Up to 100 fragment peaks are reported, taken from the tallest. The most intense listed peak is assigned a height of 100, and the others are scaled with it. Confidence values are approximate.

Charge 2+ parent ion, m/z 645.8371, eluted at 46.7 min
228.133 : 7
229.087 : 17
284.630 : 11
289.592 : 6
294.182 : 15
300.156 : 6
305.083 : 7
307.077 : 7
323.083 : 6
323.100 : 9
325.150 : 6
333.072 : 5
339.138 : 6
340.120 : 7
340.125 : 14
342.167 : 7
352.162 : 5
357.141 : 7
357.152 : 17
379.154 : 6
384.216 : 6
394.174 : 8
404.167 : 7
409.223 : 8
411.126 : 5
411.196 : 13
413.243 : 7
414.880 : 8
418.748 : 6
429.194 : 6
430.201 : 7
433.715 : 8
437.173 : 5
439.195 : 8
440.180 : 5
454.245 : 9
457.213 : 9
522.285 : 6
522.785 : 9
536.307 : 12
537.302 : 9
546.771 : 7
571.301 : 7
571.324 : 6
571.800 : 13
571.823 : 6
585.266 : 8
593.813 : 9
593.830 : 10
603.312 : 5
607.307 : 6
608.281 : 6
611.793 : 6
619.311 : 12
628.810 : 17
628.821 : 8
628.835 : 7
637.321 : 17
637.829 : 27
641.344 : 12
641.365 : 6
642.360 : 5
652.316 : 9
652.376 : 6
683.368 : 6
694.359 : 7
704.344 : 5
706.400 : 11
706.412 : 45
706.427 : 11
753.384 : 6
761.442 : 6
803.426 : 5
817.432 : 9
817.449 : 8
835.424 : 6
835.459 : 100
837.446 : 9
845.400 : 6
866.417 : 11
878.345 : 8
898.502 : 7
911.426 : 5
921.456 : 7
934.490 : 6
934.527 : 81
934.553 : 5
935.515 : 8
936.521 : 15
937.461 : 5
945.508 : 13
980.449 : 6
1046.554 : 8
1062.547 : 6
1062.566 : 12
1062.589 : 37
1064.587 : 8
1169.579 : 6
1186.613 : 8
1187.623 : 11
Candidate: NNQVEGLELFK
Match confidence: secure, 99%
Modifications: none
Elemental formula: C57H91N15O19
Theoretical neutral mass: 1289.6616 Da
Precursor mass error: -1.5 ppm
Share of listed intensity explained: 37%
Bond coverage: 6 of 10
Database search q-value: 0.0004
Source protein: Gelsolin-like domain-containing protein (NEF87_000666, A0ABY6HLJ2)
Taxon: Candidatus Lokiarchaeum
Neutral mass: 1289.660 Da
Peak assignments: 835.459: y7+, 934.527: y8+, 706.412: y6+, 1062.589: y9+, 357.152: b3+, 637.321: parent-NH3++, 294.182: y2+, 340.125: b3-NH3+, 536.307: y4+, 522.785: y9-H2O++, 585.266: b5+, 439.195: b4-NH3+, 409.223: y7-H2O++, 817.449: y7-H2O+, 413.243: internal-GLEL, 339.138: b3-H2O+, 300.156: internal-EGL

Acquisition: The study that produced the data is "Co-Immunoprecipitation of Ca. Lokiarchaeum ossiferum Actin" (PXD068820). The biological source of the sample is Candidatus Lokiarchaeum ossiferum. Recorded for this sample: material: formaldehyde-crosslinked cell lysate; treatment: anti-Lokiactin antibody pull-down; extract: immunoprecipitation, on-bead digest. The digest was prepared with trypsin. The instrument was timsTOF HT.